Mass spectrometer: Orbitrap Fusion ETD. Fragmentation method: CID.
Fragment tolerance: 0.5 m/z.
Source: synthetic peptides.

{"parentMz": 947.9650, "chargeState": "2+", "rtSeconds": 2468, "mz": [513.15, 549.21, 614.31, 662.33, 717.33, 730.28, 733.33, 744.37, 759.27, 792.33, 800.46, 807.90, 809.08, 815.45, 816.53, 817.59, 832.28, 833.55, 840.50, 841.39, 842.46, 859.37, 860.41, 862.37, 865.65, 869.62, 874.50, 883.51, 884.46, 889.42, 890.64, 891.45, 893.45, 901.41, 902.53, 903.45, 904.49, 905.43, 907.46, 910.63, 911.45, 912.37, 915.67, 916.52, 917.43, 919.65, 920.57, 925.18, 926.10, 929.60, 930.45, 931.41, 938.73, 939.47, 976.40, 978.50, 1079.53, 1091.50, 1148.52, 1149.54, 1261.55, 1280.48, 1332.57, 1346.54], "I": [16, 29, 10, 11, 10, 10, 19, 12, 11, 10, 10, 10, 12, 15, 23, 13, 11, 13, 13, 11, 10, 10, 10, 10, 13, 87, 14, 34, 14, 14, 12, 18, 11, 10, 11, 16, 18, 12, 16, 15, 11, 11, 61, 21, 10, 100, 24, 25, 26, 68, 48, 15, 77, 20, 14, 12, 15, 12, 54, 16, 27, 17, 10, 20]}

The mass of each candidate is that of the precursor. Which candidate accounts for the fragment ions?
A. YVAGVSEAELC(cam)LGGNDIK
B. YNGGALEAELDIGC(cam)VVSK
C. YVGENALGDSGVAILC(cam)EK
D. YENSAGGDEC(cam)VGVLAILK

C, that is, YVGENALGDSGVAILC(cam)EK. Looking at matched b and y ions, we get 1 for A, 3 for B, 13 for C and 0 for D.

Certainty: 99%
Ions assigned: y4 (549.21) | y5 +I (662.33) | y6 +A (733.33) | y7 +V (832.28) | y8 +G (889.42) | y9 +S (976.40) | y10 +D (1091.50) | y11 +G (1148.52) | y12 +L (1261.55) | y13 +A (1332.57) | b14 (1346.54) | b7-NH3 (730.28) | b9-H2O (901.41) | parent-H2O(2+) (938.73) | y11 M+1 (1149.54)